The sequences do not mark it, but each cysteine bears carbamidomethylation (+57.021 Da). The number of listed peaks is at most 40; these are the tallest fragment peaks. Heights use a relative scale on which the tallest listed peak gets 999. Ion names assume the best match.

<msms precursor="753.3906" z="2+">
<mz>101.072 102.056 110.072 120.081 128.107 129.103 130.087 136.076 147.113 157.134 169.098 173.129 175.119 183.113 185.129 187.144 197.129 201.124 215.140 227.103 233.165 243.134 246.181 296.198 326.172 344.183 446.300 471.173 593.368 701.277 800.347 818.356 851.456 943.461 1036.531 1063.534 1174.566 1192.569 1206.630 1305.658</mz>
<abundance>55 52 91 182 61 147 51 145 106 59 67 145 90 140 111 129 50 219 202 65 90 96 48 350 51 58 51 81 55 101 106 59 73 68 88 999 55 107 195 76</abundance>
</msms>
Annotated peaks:
  147.113 y1 +K
  246.181 y2 +V
  446.300 y4 +TV
  593.368 y5 +F
  851.456 y7 +EE
  1063.534 y9 +PD
  1192.569 y10 +E
  1305.658 y11 +L
  201.124 b2 +VT
  129.103 y1-H2O
  130.087 y1-NH3
  1174.566 y10-H2O
  183.113 b2-H2O
  296.198 b3-H2O
  173.129 a2
  187.144 internal TL-CO
  197.129 internal TL-H2O
  215.140 internal TL
  227.103 internal EP
  243.134 internal LE
  326.172 internal TLE-H2O
  344.183 internal TLE
  471.173 internal EPDE
  102.056 Imm-E
  120.081 Imm-F
Ranking:
1. VTLEPDEEFTVVK [0.99]
Mods: none
Elemental formula: C68H108N14O24
Calculated mass: 1504.7661 Da
Precursor error: +0.4 ppm
Share of listed intensity explained: 72%
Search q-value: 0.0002
Protein: Major vault protein, putative (Tb10.70.0520, Q38AX5)
Residues: 495-507
Precursor neutral mass: 1504.767 Da
Order not shown by the fragments: V1-T2, P5-D6, T10-V11

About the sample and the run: The biological material was derived from Trypanosoma brucei. Sample details: material: cells; time: bloodstream form. The digestion used trypsin. Data were collected on Q Exactive. Multiply charged fragments may be listed at their singly charged m/z, since the data were charge-deconvoluted.